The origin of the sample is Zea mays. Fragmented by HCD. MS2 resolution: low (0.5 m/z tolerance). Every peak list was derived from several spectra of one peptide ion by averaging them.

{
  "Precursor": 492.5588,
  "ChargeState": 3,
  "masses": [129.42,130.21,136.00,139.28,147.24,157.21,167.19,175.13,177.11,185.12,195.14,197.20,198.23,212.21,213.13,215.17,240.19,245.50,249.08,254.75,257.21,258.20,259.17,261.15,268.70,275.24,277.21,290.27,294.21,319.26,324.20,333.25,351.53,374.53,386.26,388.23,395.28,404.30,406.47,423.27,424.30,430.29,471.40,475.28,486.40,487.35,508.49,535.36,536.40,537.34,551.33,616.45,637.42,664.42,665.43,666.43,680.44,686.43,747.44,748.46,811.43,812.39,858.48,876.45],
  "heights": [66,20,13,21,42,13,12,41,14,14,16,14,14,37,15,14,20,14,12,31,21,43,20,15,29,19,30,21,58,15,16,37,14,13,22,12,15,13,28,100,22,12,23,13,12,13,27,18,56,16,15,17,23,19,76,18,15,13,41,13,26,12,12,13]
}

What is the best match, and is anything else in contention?
1. RHELEM[+15.9949]EMEQK 0.95

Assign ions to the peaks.
147.24 -> y(1); 212.21 -> b(3)++; 257.21 -> y(2)-H2O; 258.20 -> y(2)-NH3; 275.24 -> y(2); 277.21 -> b(2)-NH3; 294.21 -> b(2); 386.26 -> y(3)-H2O; 395.28 -> a(3); 404.30 -> y(3); 406.47 -> y(6)++; 423.27 -> b(3); 424.30 -> b(3) isotope; 535.36 -> y(4); 536.40 -> b(4); 537.34 -> b(4) isotope; 664.42 -> y(5); 665.43 -> b(5) or b(10)++; 811.43 -> y(6)

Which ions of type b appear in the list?
b2, b3 and b4.

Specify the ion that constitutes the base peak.
Assignment for m/z 423.27: b(3), i.e. the first 3 residues (RHE), charge 1+.

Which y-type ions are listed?
y1, y2, y3, y4, y5 and y6.

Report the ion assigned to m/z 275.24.
m/z 275.24 is y(2): the last 2 residues (QK), charge 1+.